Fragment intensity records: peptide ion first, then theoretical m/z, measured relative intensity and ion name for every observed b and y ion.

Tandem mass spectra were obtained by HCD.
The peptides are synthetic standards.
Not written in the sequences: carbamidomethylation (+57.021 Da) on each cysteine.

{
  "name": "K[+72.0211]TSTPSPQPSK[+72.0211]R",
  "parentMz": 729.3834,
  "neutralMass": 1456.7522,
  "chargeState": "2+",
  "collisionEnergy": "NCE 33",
  "data": [[175.119, 353, "y1"], [302.171, 307, "b2"], [389.203, 112, "b3"], [392.719, 87, "y6²⁺"], [559.320, 263, "y4"], [784.431, 208, "y6"], [871.463, 86, "y7"], [968.516, 1000, "y8"], [1069.564, 111, "y9"], [1156.596, 415, "y10"], [1257.643, 134, "y11"]]
}

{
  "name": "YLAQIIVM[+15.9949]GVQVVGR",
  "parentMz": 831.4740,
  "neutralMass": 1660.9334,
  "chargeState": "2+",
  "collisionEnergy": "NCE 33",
  "data": [[175.119, 183, "y1"], [232.140, 287, "y2"], [277.155, 928, "b2"], [331.209, 211, "y3"], [348.192, 265, "b3"], [430.277, 125, "y4"], [431.234, 55, "y8²⁺"], [476.250, 371, "b4"], [480.768, 52, "y9²⁺"], [558.336, 206, "y5"], [589.334, 258, "b5"], [657.404, 81, "y6"], [702.419, 37, "b6"], [714.426, 629, "y7"], [861.461, 506, "y8"], [960.530, 838, "y9"], [1073.614, 1000, "y10"], [1186.698, 405, "y11"], [1314.756, 142, "y12"], [1385.793, 149, "y13"]]
}

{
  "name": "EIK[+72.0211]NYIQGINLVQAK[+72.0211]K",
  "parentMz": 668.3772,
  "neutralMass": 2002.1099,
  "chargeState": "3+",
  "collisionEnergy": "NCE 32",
  "data": [[147.113, 584, "y1"], [243.134, 224, "b2"], [323.200, 38, "y5²⁺"], [347.229, 313, "y2"], [418.266, 657, "y3"], [443.250, 353, "b3"], [546.325, 735, "y4"], [557.293, 180, "b4"], [566.306, 137, "b9²⁺"], [645.393, 1000, "y5"], [720.356, 623, "b5"], [758.477, 280, "y6"], [833.440, 193, "b6"], [872.520, 756, "y7"], [961.499, 28, "b7"], [985.604, 155, "y8"], [1018.520, 219, "b8"], [1170.684, 70, "y10"], [1245.647, 106, "b10"]]
}

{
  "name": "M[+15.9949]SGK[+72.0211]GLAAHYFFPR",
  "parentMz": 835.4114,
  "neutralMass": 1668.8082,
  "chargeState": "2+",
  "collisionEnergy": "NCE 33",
  "data": [[175.119, 302, "y1"], [235.075, 264, "b2"], [272.172, 362, "y2"], [292.096, 89, "b3"], [419.240, 164, "y3"], [492.212, 72, "b4"], [549.234, 60, "b5"], [561.298, 38, "y9²⁺"], [566.309, 295, "y4"], [589.809, 94, "y10²⁺"], [689.867, 91, "y11²⁺"], [718.378, 135, "y12²⁺"], [729.372, 432, "y5"], [761.894, 149, "y13²⁺"], [866.431, 563, "y6"], [937.468, 624, "y7"], [941.451, 50, "b9"], [1008.505, 931, "y8"], [1121.589, 258, "y9"], [1178.611, 1000, "y10"], [1251.583, 44, "b11"], [1378.727, 160, "y11"], [1435.748, 232, "y12"], [1522.780, 91, "y13"]]
}

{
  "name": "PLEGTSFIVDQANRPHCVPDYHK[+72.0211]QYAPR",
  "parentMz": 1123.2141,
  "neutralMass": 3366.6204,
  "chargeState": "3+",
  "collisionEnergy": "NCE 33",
  "data": [[175.119, 347, "y1"], [211.144, 566, "b2"], [340.187, 286, "b3"], [397.208, 173, "b4"], [1134.569, 1000, "y8"], [1346.649, 566, "y10"]]
}

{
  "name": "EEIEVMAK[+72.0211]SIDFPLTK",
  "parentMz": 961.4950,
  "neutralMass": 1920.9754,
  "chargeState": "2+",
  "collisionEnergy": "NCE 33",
  "data": [[147.113, 144, "y1"], [248.160, 238, "y2"], [259.092, 601, "b2"], [361.245, 61, "y3"], [372.177, 157, "b3"], [458.297, 1000, "y4"], [501.219, 204, "b4"], [600.288, 120, "b5"], [605.366, 435, "y5"], [720.393, 153, "y6"], [833.477, 104, "y7"], [920.509, 398, "y8"], [1120.625, 218, "y9"], [1191.662, 449, "y10"], [1322.702, 413, "y11"], [1421.771, 135, "y12"], [1550.813, 124, "y13"]]
}

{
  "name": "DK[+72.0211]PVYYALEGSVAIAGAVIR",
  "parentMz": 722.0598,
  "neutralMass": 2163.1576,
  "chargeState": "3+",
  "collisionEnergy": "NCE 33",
  "data": [[175.119, 1000, "y1"], [288.203, 220, "y2"], [316.150, 366, "b2"], [413.203, 93, "b3"], [455.221, 166, "b7²⁺"], [511.763, 82, "b8²⁺"], [512.271, 96, "b4"], [515.330, 759, "y5"], [586.367, 568, "y6"], [675.335, 190, "b5"], [699.451, 647, "y7"], [770.488, 989, "y8"], [838.398, 208, "b6"], [869.557, 162, "y9"], [909.435, 279, "b7"], [1013.610, 276, "y11"], [1022.519, 151, "b8"], [1142.653, 97, "y12"]]
}

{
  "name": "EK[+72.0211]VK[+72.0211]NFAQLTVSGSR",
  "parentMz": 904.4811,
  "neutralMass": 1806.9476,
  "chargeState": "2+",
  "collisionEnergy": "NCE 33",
  "data": [[175.119, 297, "y1"], [262.151, 27, "y2"], [319.172, 106, "y3"], [330.166, 540, "b2"], [406.204, 413, "y4"], [429.234, 215, "b3"], [505.273, 206, "y5"], [545.282, 78, "b8²⁺"], [606.321, 323, "y6"], [629.350, 31, "b4"], [719.405, 316, "y7"], [847.463, 360, "y8"], [890.462, 62, "b6"], [918.500, 688, "y9"], [1065.569, 501, "y10"], [1179.612, 1000, "y11"], [1379.728, 764, "y12"], [1478.796, 461, "y13"], [1489.790, 33, "b12"], [1546.811, 36, "b13"]]
}